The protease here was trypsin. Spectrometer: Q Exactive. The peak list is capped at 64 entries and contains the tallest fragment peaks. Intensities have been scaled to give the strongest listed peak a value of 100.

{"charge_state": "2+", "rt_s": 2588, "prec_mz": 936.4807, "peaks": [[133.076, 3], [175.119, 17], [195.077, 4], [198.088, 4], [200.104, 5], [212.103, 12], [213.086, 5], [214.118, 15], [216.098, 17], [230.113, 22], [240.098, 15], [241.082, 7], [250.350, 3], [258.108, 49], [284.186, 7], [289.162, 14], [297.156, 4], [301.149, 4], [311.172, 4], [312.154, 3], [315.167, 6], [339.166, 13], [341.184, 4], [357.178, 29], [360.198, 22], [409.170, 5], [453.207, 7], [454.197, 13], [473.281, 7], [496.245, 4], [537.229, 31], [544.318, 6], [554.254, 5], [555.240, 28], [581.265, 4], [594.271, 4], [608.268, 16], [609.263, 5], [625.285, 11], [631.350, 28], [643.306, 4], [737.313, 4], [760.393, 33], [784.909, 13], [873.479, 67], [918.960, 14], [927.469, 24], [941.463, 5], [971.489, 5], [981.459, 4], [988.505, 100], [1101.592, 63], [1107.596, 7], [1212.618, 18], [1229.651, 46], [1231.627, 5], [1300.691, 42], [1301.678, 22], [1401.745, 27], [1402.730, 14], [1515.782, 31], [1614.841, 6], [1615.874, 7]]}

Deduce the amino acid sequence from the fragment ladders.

The neutral mass calculated from the precursor m/z 936.4807 and charge 2+ is 1870.947 Da.

y series, C-terminal residue first, counted from water plus a proton (19.018):
y1 175.119: +156.101 = R
y2 289.162: +114.043 = N
y3 360.198: +71.036 = A
y4 473.281: +113.083 = L/I
y5 544.318: +71.037 = A
y6 631.350: +87.032 = S
y7 760.393: +129.043 = E
y8 873.479: +113.086 = L/I
y9 988.505: +115.026 = D
y10 1101.592: +113.087 = L/I
y11 1229.651: +128.059 = Q
y12 1300.691: +71.040 = A
y13 1401.745: +101.054 = T
y14 1515.782: +114.037 = N
y15 1614.841: +99.059 = V
Subtracting the last y ion from MH+: 257.11 = a gap consistent with A + W, or E + Q

The b-ion series, read from the N-terminus, with a start of 1.007 (one proton):
b2 258.108: +257.101 = a gap consistent with A + W, or C(+57.02) + P, or E + Q
b3 357.178: +99.070 = V
b 643.306: +286.128 = a gap, left open

Sequence with mass gaps: {257.101}VNTAQLDLESALANR. I and L are not distinguished.

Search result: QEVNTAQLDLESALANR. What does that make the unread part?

257.101 Da is QE, whose residues add up to 257.101.
Peptide mass: 1870.938 Da (calculated).

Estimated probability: 99%
Identified fragments: 175.119 (y1); 289.162 (y2); 360.198 (y3); 473.281 (y4); 544.318 (y5); 631.350 (y6); 760.393 (y7); 873.479 (y8); 988.505 (y9); 1101.592 (y10); 1229.651 (y11); 1300.691 (y12); 1401.745 (y13); 1515.782 (y14); 1614.841 (y15); 258.108 (b2); 357.178 (b3); 643.306 (b6); 971.489 (y9-17); 1212.618 (y11-17); 240.098 (b2-18); 241.082 (b2-17); 339.166 (b3-18); 453.207 (b4-18); 454.197 (b4-17); 554.254 (b5-18); 555.240 (b5-17); 625.285 (b6-18); 981.459 (b9-18); 230.113 (a2); 927.469 (parent-18^2+); 198.088 (internal NT-18); 200.104 (internal AQ); 214.118 (internal VN); 216.098 (internal NT); 297.156 (internal VNT-18); 301.149 (internal TAQ); 315.167 (internal VNT)